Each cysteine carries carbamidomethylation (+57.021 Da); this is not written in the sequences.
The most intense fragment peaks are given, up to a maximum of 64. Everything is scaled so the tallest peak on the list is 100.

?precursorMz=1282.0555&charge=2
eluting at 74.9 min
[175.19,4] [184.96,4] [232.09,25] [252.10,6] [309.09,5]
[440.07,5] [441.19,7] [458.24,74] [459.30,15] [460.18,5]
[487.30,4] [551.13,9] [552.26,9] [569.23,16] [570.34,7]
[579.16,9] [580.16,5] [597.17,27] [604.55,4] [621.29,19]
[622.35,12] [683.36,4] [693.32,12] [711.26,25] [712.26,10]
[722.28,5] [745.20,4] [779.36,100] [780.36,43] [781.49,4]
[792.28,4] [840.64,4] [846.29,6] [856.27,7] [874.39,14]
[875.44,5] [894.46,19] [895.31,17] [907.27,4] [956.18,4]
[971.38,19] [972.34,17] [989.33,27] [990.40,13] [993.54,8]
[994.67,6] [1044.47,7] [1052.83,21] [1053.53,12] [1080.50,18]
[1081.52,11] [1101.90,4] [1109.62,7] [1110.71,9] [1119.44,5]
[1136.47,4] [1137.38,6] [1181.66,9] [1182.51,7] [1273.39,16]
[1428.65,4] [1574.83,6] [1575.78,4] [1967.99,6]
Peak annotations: y1 175.19 | y2 232.09 | y4-NH3 441.19 | y4 458.24 | y4 iso1 459.30 | b4 460.18 | a5 569.23 | b5-H2O 579.16 | b5 597.17 | y5 621.29 | a6 683.36 | b6-H2O 693.32 | b6 711.26 | b6 iso1 712.26 | y6 722.28 | y7 779.36 | y7 iso1 780.36 | a7 846.29 | b7-H2O 856.27 | b7 874.39 | b7 iso1 875.44 | y8 894.46 | b8-H2O 971.38 | b8 989.33 | b8 iso1 990.40 | y9 993.54 | y9 iso1 994.67 | y18^2 1052.83 | b18^2 1053.53 | y10 1080.50 | y10 iso1 1081.52 | b9-NH3 1119.44 | b9 1136.47 | y11 1181.66 | y11 iso1 1182.51 | y14 1574.83 | y14 iso1 1575.78
Sequence: ESQDHNYDFFVTSVDGTYPEGR, 0.99
Modifications: none; Cleavages seen: 16 of 21; Measured neutral mass: 2562.096 Da; Residues whose order the peaks leave open: E1-D4, F10-V11, P19-E20

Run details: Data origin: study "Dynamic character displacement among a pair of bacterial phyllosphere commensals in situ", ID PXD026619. The study's record names Rhizobium sp. Leaf68 and Sphingomonas sp. Leaf257. The digest was prepared with trypsin. Fragment spectra were generated by HCD and measured on Orbitrap Fusion. Fragment m/z values are accurate only to about 0.5.